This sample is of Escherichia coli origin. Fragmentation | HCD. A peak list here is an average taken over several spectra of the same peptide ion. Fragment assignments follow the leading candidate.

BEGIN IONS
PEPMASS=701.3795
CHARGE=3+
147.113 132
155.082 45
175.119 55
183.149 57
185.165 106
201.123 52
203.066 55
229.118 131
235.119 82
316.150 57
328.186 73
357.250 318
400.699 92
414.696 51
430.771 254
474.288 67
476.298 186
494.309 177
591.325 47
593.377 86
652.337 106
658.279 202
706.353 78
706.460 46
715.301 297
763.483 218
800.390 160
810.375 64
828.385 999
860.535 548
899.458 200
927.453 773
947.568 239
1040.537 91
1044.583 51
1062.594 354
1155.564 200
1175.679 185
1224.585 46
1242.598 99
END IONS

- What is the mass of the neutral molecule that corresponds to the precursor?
  2101.117 Da, found by subtracting 1.00728 from the m/z and multiplying the difference by 3.

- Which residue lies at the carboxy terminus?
  That is lysine (K).

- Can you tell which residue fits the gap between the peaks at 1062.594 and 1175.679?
  Gap of 113.085 observed, consistent with residue mass 113.084 for leucine or isoleucine (L/I).

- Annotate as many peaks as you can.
  147.113: y1+
155.082: internal-PG
201.123: internal-LD-CO
203.066: internal-DS
229.118: internal-LD
235.119: internal-HP
316.150: internal-LDS
328.186: internal-VLD
357.250: y3+
414.696: b7++
430.771: y8++
474.288: y9++
476.298: y4-H2O+
494.309: y4+
593.377: y5+
658.279: b5+
706.460: y6+
715.301: b6+
763.483: y7+
800.390: a7+
810.375: b7-H2O+
828.385: b7+
860.535: y8+
899.458: a8+
927.453: b8+
947.568: y9+
1040.537: b9+
1044.583: y10-H2O+
1062.594: y10+
1155.564: b10+
1175.679: y11+
1224.585: b11-H2O+
1242.598: b11+

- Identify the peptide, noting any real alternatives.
  ERQEDGLVLDSPGLVHPLK
P(correct): 99%

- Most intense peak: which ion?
  For m/z 828.385, the assignment is b7+: the first 7 residues (ERQEDGL), charge 1+.